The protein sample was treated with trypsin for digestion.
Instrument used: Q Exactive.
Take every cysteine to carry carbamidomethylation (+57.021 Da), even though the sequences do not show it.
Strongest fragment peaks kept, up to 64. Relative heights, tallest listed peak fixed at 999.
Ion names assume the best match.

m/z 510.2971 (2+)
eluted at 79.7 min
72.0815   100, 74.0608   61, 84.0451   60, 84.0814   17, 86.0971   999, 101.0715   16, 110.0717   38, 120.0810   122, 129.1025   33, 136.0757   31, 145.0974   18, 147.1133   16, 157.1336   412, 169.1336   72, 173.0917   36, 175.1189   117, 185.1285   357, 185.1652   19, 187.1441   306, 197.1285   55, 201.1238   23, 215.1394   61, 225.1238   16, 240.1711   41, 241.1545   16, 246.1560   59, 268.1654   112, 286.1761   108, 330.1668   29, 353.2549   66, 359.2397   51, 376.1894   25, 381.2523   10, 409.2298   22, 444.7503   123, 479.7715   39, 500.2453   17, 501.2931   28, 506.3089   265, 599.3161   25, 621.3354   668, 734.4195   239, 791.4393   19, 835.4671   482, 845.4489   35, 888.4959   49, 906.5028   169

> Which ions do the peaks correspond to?
ion	m/z
y1	175.1189
y2	246.1560
y3	359.2397
y4	506.3089
y5	621.3354
y6	734.4195
y7	835.4671
y8	906.5028
b2	185.1285
b3	286.1761
y7-H2O++	409.2298
y8-H2O	888.4959
y8-H2O++	444.7503
b3-H2O	268.1654
b4-H2O	381.2523
a2	157.1336
p-H2O++	501.2931
AT-CO internal	145.0974
AT internal	173.0917
TI-CO internal	187.1441
TI-H2O internal	197.1285
TI internal	215.1394
TID internal	330.1668
IDF internal	376.1894
imm(T)	74.0608
imm(L/I)	86.0971
imm(F)	120.0810

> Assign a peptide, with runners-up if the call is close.
1. LATIDFLAR, 99%

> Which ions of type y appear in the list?
y1, y2, y3, y4, y5, y6, y7 and y8.

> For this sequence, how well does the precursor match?
The deviation from the calculated m/z of 510.2978 is -1.5 ppm.